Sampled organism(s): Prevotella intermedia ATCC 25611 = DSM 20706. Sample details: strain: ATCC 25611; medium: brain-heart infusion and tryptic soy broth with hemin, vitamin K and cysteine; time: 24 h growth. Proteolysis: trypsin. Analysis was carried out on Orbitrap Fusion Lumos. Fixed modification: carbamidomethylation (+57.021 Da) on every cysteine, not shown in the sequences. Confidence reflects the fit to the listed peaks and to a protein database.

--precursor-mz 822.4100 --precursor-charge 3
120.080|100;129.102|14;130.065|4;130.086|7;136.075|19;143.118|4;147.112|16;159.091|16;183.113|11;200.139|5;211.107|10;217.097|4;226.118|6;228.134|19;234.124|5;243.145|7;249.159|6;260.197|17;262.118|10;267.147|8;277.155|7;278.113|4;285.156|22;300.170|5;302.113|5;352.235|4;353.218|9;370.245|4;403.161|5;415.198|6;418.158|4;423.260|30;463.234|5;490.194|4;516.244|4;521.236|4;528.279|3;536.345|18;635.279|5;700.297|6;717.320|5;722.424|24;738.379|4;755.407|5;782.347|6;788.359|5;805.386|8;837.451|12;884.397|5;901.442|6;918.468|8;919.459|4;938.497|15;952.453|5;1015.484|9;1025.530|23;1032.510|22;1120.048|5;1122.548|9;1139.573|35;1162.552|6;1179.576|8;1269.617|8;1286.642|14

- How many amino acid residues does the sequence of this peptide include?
  Its length is 20 residues.

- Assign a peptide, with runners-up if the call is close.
  LNGINKDYNFFNSTDWLYLK [0.99]

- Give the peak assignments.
  120.080,imm(F)
129.102,y1-H2O
130.086,y1-NH3
136.075,imm(Y)
147.112,y1
159.091,imm(W)
200.139,a2
211.107,b2-NH3
228.134,b2
234.124,int NF-CO
243.145,int NK
249.159,int LY-CO
260.197,y2
262.118,int NF
267.147,b3-H2O
277.155,int LY
278.113,int YN
285.156,b3
300.170,int WL
302.113,int DW
403.161,int TDW
415.198,int DWL
418.158,int NSTD
423.260,y3
463.234,int WLY
490.194,int STDW
516.244,int TDWL
521.236,int NKDY
536.345,y4
722.424,y5
738.379,b7-NH3
755.407,b7
837.451,y6
901.442,b8-NH3
918.468,b8
938.497,y7
1015.484,b9-NH3
1025.530,y8
1032.510,b9
1122.548,y9-NH3
1139.573,y9
1162.552,b10-NH3
1179.576,b10
1269.617,y10-NH3
1286.642,y10

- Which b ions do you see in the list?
  b2, b3, b7, b8, b9 and b10.

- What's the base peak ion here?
  The annotation at m/z 120.080 is imm(F), which stands for the immonium ion of phenylalanine.

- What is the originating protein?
  Porin (CTM58_05510, A0A2M8TUI8), residues 76 to 95 (other genes whose proteins hold it: 12).